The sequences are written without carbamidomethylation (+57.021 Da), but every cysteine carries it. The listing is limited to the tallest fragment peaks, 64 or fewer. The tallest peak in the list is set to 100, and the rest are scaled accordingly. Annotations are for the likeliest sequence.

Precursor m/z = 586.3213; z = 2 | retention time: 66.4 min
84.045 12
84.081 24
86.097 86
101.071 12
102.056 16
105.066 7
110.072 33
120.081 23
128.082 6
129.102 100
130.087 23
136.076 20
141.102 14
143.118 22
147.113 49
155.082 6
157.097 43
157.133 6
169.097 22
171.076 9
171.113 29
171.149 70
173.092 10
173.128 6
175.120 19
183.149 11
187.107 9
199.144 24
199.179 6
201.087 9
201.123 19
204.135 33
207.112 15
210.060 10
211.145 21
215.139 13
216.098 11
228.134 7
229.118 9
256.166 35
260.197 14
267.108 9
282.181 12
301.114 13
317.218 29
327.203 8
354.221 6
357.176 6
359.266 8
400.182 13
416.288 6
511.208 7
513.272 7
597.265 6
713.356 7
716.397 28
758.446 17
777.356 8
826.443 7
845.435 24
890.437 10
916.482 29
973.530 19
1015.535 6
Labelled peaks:
y1 +K 147.113
y2 +G 204.135
y3 +L 317.218
y4 +V 416.288
y7 +GNE 716.397
y8 +E 845.435
y9 +A 916.482
y10 +V 1015.535
b2 +GV 157.097
b3 +V 256.166
b4 +A 327.203
b6 +EG 513.272
y1-NH3 130.087
y2-NH3 187.107
a2 129.102
internal-VA-CO 143.118
internal-VA 171.113
internal-VV-CO 171.149
internal-AE-CO 173.092
internal-VV 199.144
internal-AE 201.087
internal-EV-CO 201.123
internal-EV 229.118
internal-EGN 301.114
internal-VAEG 357.176
internal-GNEV 400.182
imm E-H2O 84.045
imm K-NH3 84.081
imm L/I 86.097
imm E 102.056
Leading candidate: GVVAEGNEVLGK
Estimated confidence: 0.99
Molecular formula: C50H86N14O18
Calculated monoisotopic mass: 1170.6245 Da
Mass error: +3.1 ppm
Explained intensity: 66%
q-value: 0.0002
Taxon: Caenorhabditis elegans
Measured neutral mass: 1170.628 Da
Order taken from the database: G1-V2, N7-E8

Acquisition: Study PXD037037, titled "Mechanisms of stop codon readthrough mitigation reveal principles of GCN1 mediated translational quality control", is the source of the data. Species in the dataset: Caenorhabditis elegans and Homo sapiens. Enzyme: trypsin. Acquired on Q Exactive HF with HCD.